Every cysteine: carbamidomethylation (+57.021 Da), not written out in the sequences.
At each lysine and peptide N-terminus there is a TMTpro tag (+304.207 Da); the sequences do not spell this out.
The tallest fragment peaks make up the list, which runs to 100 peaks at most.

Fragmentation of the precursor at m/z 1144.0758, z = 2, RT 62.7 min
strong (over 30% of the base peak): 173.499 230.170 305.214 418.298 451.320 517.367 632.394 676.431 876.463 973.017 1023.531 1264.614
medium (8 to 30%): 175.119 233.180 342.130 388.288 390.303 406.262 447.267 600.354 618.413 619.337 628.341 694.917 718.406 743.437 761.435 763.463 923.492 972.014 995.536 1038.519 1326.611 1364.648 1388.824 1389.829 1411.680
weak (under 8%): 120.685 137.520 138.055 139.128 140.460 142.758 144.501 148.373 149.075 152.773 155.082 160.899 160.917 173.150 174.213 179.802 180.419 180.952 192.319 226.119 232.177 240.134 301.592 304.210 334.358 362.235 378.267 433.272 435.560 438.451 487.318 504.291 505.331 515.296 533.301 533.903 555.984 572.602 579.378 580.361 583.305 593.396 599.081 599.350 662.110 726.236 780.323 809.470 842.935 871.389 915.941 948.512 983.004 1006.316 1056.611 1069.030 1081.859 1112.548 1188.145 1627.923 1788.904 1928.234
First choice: LVDEDFPEDCSPQK
ID confidence: 0.99
Error: +1.5 ppm; Explained intensity: 52%; Bond coverage: 12 of 13; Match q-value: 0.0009; Observed mass: 2286.137 Da
Assignments: int(PQ) 226.119, whole tag 305.214, int(PED) 342.130, a1 390.303, b1 418.298, y1 451.320, b2 517.367, y2 579.378, b3 632.394, y3 676.431, b4 761.435, y4 763.463, b5 876.463, y5 923.492, a6 995.536, b6 1023.531, y6 1038.519, y8 1264.614, b9 1364.648, y9 1411.680

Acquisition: Species of origin: Rattus norvegicus. Peptides were generated by digestion with trypsin. Tandem mass spectra were obtained on Orbitrap Fusion by means of HCD fragmentation.